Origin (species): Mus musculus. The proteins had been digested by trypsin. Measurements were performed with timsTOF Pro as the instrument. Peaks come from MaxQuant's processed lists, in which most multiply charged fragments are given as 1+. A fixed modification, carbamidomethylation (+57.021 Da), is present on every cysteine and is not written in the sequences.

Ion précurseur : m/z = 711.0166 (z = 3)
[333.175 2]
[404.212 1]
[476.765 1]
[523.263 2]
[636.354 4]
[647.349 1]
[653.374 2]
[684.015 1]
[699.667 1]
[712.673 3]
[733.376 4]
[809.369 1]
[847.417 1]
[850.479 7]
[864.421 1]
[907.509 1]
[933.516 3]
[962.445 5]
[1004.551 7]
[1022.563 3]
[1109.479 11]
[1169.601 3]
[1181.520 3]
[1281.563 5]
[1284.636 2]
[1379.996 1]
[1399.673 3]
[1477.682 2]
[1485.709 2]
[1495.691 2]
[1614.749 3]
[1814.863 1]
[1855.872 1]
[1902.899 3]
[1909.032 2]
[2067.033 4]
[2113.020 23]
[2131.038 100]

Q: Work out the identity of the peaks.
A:
333.175,y3
404.212,y4
733.376,y7
847.417,y8
962.445,y9
1109.479,y10
1281.563,y12
1495.691,y13
523.263,b5
636.354,b6
850.479,b7
1022.563,b9
1169.601,b10
1284.636,b11
1485.709,b13
1614.749,b14
864.421,b15²⁺
1855.872,b17
1477.682,y13-H2O
933.516,b8-H2O
1004.551,b9-H2O
2131.038,parent

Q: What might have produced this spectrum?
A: AHSNILK(+86.04)TAM(+15.99)DNSEIAGEK
Probability: 90%

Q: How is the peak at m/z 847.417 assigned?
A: At m/z 847.417: y8, corresponding to the last 8 residues (NSEIAGEK), charge 1+.

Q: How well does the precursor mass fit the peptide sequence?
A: Theoretical m/z = 711.0160, thus error = +0.8 ppm.

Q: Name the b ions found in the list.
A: b5, b6, b7, b9, b10, b11, b13, b14, b15 and b17.

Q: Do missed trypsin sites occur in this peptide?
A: None.